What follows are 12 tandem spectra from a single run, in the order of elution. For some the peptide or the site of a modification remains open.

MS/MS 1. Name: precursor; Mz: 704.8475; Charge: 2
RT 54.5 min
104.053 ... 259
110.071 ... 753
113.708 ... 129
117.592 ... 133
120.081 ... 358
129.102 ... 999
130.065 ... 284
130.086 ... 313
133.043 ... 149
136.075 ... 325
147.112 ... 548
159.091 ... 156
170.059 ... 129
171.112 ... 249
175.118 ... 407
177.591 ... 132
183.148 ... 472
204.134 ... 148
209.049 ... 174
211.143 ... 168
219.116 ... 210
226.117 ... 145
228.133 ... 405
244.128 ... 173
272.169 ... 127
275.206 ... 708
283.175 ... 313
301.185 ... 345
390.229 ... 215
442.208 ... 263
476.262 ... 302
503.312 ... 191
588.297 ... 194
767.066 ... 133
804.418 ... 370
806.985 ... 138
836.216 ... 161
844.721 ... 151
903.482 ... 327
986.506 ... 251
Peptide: LGGMM(ox)VWDLN(deam)KK
Certainty: 75%
Lower-ranked matches: LGGM(ox)MVWDLN(deam)KK, 20%
These differ only in where the modification sits.
Interpreted peaks (first sequence):
* 147.112 = y1
* 275.206 = y2
* 390.229 = y3
* 503.312 = y4
* 804.418 = y6
* 903.482 = y7
* 171.112 = b2
* 228.133 = b3
* 129.102 = y1-H2O
* 130.086 = y1-NH3
* 442.208 = b5-CH4SO
* 104.053 = Imm-M
* 159.091 = Imm-W

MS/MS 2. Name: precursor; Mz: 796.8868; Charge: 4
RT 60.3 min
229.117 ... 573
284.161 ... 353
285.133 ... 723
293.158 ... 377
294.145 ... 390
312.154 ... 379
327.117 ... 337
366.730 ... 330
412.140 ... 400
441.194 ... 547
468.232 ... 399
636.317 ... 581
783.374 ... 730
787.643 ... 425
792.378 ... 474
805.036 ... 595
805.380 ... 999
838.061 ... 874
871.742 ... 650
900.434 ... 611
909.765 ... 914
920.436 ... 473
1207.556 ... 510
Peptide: QTVELTVANTGDRPIQVGSHC(cam)HFFEANR with an M+1 precursor
Certainty: 50%
Lower-ranked matches: QTVELTVAN(deam)TGDRPIQVGSHC(cam)HFFEANR, 10%; another sequence or form, 40%
Interpreted peaks (first sequence):
* 636.317 = y5
* 783.374 = y6
* 920.436 = y7
* 805.036 = y21 3+
* 838.061 = y22 3+
* 871.742 = y23 3+
* 312.154 = b3-NH3
* 441.194 = b4-NH3
* 792.378 = precursor-NH3 4+
* 229.117 = int VE
* 285.133 = int HF

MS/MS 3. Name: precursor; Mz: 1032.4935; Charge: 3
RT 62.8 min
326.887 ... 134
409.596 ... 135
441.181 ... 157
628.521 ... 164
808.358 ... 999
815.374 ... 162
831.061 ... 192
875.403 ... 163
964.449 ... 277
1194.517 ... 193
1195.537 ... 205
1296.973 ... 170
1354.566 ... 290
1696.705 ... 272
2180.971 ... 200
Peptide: KTQPMTGMPLALKDNLC(cam)TEGVPTTC(cam)SSR with an M+2 precursor
Certainty: 50%
Lower-ranked matches: KTQPMTGMPLALKDN(deam)LC(cam)TEGVPTTC(cam)SSR with an M+1 precursor, 5%; another sequence or form, 45%
The 1 Da shift has two readings: isotope or deamidation.
Interpreted peaks (first sequence):
* 808.358 = y7
* 964.449 = y9
* 1194.517 = y11
* 1354.566 = y12
* 1696.705 = y15
* 875.403 = b8
* 1195.537 = y22-NH3 2+

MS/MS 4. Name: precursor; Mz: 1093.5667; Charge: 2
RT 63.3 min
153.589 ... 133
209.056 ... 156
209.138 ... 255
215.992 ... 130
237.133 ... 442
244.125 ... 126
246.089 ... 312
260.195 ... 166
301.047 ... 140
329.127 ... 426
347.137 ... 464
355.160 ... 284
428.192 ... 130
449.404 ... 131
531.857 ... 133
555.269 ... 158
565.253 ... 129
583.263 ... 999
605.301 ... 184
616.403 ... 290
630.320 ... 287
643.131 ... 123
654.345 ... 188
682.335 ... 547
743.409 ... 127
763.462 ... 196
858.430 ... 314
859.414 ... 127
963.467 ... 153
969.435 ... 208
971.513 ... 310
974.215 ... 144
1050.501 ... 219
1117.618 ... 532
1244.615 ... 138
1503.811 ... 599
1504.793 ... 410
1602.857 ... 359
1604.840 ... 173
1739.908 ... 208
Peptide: MNTVHVGETVPEQFKLDLK with an M+1 precursor
Certainty: 99%
Calculated monoisotopic mass: 2184.1249 Da; Taxon: Nitrospira moscoviensis; Stretches of unproven order: M1-N2, G7-T9, P11-Q13, K15-D17, L18-K19
Interpreted peaks:
* 260.195 = y2
* 616.403 = y5
* 763.462 = y6
* 1117.618 = y9
* 1503.811 = y13
* 1602.857 = y14
* 1739.908 = y15
* 246.089 = b2
* 347.137 = b3
* 583.263 = b5
* 682.335 = b6
* 969.435 = b9
* 963.467 = b17 2+
* 743.409 = y13-H2O 2+
* 329.127 = b3-H2O
* 428.192 = b4-H2O
* 565.253 = b5-H2O
* 1050.501 = b10-H2O
* 555.269 = a5
* 209.138 = int VH-CO
* 237.133 = int VH
* 355.160 = int PEQ
* 630.320 = int PEQFK

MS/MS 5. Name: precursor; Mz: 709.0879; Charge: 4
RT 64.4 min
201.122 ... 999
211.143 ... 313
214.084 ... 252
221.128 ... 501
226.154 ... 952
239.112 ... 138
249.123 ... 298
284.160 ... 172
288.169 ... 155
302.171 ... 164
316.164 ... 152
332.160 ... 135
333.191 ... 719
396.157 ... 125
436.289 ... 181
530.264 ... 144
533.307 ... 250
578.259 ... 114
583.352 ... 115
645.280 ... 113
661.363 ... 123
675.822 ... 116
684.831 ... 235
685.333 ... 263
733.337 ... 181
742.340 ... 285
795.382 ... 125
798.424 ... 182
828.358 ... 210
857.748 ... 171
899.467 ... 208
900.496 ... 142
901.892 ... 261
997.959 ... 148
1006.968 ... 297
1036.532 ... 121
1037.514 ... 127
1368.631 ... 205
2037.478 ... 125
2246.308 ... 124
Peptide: TVTFM(ox)PKPIFGDN(deam)GSGMHTHQSIWK
Certainty: 98%
Calculated monoisotopic mass: 2832.3364 Da; Taxon: Nitrospira moscoviensis; Stretches of unproven order: T1-V2, F4-K7, P8-I9, G11-D12, G14-M17, S22-I23, W24-K25
Interpreted peaks:
* 333.191 = y2
* 533.307 = y4
* 661.363 = y5
* 798.424 = y6
* 899.467 = y7
* 1036.532 = y8
* 1368.631 = y12
* 684.831 = y12 2+
* 742.340 = y13 2+
* 828.358 = y15 2+
* 901.892 = y16 2+
* 1006.968 = y18 2+
* 201.122 = b2
* 302.171 = b3
* 316.164 = y2-NH3
* 675.822 = y12-H2O 2+
* 733.337 = y13-H2O 2+
* 997.959 = y18-H2O 2+
* 284.160 = b3-H2O
* 578.259 = b5-H2O
* 211.143 = int PI
* 221.128 = int TF-CO
* 226.154 = int PK
* 239.112 = int HT
* 249.123 = int TF
* 396.157 = int TFM(ox)
* 436.289 = int PKPI
* 685.333 = y12 2+ M+1

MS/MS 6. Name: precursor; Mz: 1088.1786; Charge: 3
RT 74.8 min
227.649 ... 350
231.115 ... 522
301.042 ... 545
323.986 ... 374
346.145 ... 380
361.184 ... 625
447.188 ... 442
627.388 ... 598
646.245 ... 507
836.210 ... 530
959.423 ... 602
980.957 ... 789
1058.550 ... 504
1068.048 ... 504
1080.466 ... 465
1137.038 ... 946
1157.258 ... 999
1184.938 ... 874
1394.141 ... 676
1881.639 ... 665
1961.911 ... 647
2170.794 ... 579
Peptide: VMDEC(cam)GLALAQLHGDETASYC(cam)EALGRPAVK with an M+1 precursor
Certainty: 60%
Lower-ranked matches: another sequence or form, 40%
Interpreted peaks:
* 627.388 = y6
* 980.957 = y18 2+
* 1137.038 = y21 2+
* 231.115 = b2
* 346.145 = b3

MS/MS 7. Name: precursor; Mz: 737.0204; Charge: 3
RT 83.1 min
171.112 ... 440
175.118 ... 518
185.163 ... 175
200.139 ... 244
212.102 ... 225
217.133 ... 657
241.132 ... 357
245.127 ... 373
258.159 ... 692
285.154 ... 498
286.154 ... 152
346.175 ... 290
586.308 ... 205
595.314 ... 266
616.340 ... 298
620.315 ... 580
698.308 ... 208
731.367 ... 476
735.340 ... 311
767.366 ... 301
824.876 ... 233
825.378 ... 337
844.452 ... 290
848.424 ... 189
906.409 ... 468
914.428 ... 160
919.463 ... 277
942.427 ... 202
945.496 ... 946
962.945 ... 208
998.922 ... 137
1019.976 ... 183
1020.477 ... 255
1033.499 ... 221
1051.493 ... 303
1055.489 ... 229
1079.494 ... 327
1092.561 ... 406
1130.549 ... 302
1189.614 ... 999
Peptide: VANLYDMIHPNALDNMTVR with a sodium ion in place of a proton (+21.982 Da) (unlocalised)
Certainty: 90%
Taxon: Nitrospira moscoviensis
Interpreted peaks:
* 175.118 = y1
* 620.315 = y5
* 735.340 = y6
* 848.424 = y7
* 919.463 = y8
* 1033.499 = y9
* 1130.549 = y10
* 824.876 = y14 2+
* 906.409 = y15 2+
* 962.945 = y16 2+
* 1019.976 = y17 2+
* 1055.489 = y18 2+
* 171.112 = b2
* 285.154 = b3
* 698.308 = b6
* 942.427 = b8
* 1079.494 = b9
* 245.127 = y4-NH3 2+
* 1051.493 = a9
* 212.102 = int PN
* 825.378 = y14 2+ M+1
* 1020.477 = y17 2+ M+1

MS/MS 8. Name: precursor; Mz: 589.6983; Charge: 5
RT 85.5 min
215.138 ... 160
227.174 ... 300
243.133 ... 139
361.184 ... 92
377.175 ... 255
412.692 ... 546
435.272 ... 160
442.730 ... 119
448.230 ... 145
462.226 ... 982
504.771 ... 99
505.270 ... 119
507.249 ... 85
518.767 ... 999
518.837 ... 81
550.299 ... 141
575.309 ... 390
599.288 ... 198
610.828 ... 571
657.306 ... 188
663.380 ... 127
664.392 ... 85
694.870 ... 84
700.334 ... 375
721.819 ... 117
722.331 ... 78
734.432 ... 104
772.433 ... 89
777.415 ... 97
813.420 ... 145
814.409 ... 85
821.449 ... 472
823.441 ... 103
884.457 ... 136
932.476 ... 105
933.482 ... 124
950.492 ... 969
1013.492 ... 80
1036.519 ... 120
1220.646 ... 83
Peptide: DRSWAHAVLIAPALEDANEALTHTADR with an M+1 precursor
Certainty: 99%
Calculated monoisotopic mass: 2942.4635 Da; Taxon: Nitrospira moscoviensis; Stretches of unproven order: D1-H6, V8-L9, P12-A13, D16-N18, A25-R27
Interpreted peaks:
* 361.184 = y3
* 462.226 = y4
* 599.288 = y5
* 700.334 = y6
* 813.420 = y7
* 884.457 = y8
* 442.730 = y8 2+
* 1013.492 = y9
* 507.249 = y9 2+
* 657.306 = y12 2+
* 721.819 = y13 2+
* 377.175 = b6 2+
* 412.692 = b7 2+
* 1036.519 = b9
* 518.767 = b9 2+
* 575.309 = b10 2+
* 1220.646 = b11
* 610.828 = b11 2+
* 694.870 = b13 2+
* 215.138 = int LT
* 227.174 = int LI
* 243.133 = int LE

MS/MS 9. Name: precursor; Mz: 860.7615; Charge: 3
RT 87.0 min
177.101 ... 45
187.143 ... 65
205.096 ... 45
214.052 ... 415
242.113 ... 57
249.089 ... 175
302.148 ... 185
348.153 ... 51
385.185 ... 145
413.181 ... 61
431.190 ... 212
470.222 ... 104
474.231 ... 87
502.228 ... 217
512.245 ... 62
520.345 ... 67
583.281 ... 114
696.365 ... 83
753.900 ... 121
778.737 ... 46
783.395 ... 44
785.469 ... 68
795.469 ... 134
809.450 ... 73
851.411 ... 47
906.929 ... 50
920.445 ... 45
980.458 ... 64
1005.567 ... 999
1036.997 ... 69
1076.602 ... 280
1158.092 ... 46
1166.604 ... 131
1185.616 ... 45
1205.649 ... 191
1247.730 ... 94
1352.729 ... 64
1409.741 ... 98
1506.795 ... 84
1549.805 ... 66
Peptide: TM(ox)PGSLDEALHNLEK(fo)DHQFLLK
Certainty: 35%
Lower-ranked matches: another sequence or form, 65%
Interpreted peaks:
* 187.143 = y3 2+
* 520.345 = y4
* 785.469 = y6
* 1185.616 = y9
* 1549.805 = y12
* 1166.604 = y20 2+
* 249.089 = b2
* 1158.092 = y20-NH3 2+

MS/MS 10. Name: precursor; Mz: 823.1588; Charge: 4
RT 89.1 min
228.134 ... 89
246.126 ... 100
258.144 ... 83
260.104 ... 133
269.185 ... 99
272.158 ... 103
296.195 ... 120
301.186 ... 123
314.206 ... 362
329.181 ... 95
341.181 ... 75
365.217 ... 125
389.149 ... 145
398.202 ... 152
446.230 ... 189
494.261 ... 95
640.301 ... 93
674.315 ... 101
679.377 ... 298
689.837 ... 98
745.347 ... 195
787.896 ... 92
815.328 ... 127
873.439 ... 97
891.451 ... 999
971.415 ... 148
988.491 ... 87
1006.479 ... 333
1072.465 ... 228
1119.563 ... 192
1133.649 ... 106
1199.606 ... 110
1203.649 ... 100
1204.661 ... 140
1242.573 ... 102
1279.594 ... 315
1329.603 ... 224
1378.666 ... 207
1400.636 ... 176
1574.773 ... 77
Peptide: SLLASGITGVTGHFEAGDPVVC(cam)LDPDGKEFAK with an M+2 precursor
Certainty: 90%
Calculated monoisotopic mass: 3286.6180 Da; Taxon: Nitrospira moscoviensis; Stretches of unproven order: S1-L3, A4-D18, P19-V20, P25-D26, G27-K28, F30-K32
Interpreted peaks:
* 365.217 = y3
* 494.261 = y4
* 679.377 = y6
* 891.451 = y8
* 446.230 = y8 2+
* 1006.479 = y9
* 1119.563 = y10
* 1279.594 = y11
* 640.301 = y11 2+
* 1378.666 = y12
* 689.837 = y12 2+
* 1574.773 = y14
* 787.896 = y14 2+
* 314.206 = b3
* 873.439 = y8-H2O
* 296.195 = b3-H2O
* 258.144 = int KE
* 260.104 = int VC(cam)
* 272.158 = int LAS
* 329.181 = int LASG
* 389.149 = int C(cam)LD
* 398.202 = int PDGK
* 674.315 = int PDGKEF

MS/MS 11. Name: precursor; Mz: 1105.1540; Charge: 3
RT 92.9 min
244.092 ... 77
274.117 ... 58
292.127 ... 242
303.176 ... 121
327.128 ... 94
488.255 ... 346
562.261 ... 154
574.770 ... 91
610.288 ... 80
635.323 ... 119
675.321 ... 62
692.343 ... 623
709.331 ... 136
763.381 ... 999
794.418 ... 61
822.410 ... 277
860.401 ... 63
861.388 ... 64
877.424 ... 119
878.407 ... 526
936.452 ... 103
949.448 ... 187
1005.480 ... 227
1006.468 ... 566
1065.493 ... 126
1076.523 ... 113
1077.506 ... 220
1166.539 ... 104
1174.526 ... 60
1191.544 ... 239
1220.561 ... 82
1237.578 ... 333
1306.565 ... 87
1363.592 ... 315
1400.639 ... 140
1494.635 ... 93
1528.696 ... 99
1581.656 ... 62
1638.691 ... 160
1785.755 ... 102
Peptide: KGNFDFINETAYQFGSMGDNAGAN(deam)AGFGQQR
Certainty: 98%
Calculated monoisotopic mass: 3312.4531 Da; Taxon: Nitrospira moscoviensis; Stretches of unproven order: K1-D5, G28-Q29, Q30-R31
Interpreted peaks:
* 303.176 = y2
* 488.255 = y4
* 635.323 = y5
* 692.343 = y6
* 763.381 = y7
* 878.407 = y8
* 949.448 = y9
* 1006.468 = y10
* 1077.506 = y11
* 1191.544 = y12
* 1306.565 = y13
* 1363.592 = y14
* 1494.635 = y15
* 1581.656 = y16
* 1638.691 = y17
* 1785.755 = y18
* 562.261 = b5
* 709.331 = b6
* 822.410 = b7
* 936.452 = b8
* 1065.493 = b9
* 1166.539 = b10
* 1237.578 = b11
* 1400.639 = b12
* 1528.696 = b13
* 675.321 = y6-NH3
* 861.388 = y8-NH3
* 1174.526 = y12-NH3
* 574.770 = b10-H2O 2+
* 1220.561 = b11-NH3
* 610.288 = b11-H2O 2+
* 794.418 = a7
* 244.092 = int NE
* 292.127 = int YQ

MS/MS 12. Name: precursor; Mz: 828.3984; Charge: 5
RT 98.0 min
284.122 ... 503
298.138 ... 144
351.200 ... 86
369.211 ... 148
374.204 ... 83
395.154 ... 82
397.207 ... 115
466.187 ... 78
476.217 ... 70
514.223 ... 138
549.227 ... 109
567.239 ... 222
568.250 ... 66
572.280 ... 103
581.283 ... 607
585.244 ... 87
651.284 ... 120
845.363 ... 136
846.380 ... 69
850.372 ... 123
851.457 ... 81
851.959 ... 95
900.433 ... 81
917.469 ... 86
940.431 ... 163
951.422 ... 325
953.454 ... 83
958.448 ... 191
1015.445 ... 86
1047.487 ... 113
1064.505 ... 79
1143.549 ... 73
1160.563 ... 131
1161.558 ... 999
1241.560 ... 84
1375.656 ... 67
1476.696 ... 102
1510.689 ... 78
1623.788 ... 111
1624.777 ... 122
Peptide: EGPEATPYLPN(deam)AIFTTNPFVRPDDYGIPITAQHHDDK
Certainty: 30%
Lower-ranked matches: EGPEATPYLPNAIFTTN(deam)PFVRPDDYGIPITAQHHDDK, 5%; another sequence or form, 65%
These differ only in where the modification sits.
Interpreted peaks (first sequence):
* 514.223 = y4
* 651.284 = y5
* 850.372 = y7
* 951.422 = y8
* 476.217 = y8 2+
* 1064.505 = y9
* 1161.558 = y10
* 581.283 = y10 2+
* 284.122 = b3
* 585.244 = b6
* 845.363 = b8
* 958.448 = b9
* 1241.560 = b12
* 1047.487 = y9-NH3
* 1143.549 = y10-H2O
* 572.280 = y10-H2O 2+
* 395.154 = b4-H2O
* 466.187 = b5-H2O
* 567.239 = b6-H2O
* 940.431 = b9-H2O
* 298.138 = int PEA
* 374.204 = int PYL
* 397.207 = int LPN(deam)A

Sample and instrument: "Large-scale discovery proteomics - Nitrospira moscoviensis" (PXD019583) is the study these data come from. organism=Nitrospira moscoviensis. The sample: run type: fraction series; strain: M-1; genome: NZ_CP011801.1; material: cells; medium: NOB mineral salts medium with nitrite; setting: membrane bioreactor, steady state; extract: soluble protein fraction, high pH reversed-phase fractionated; fraction: high pH fraction 6. For digestion, trypsin was used. The peptides were measured on Q Exactive.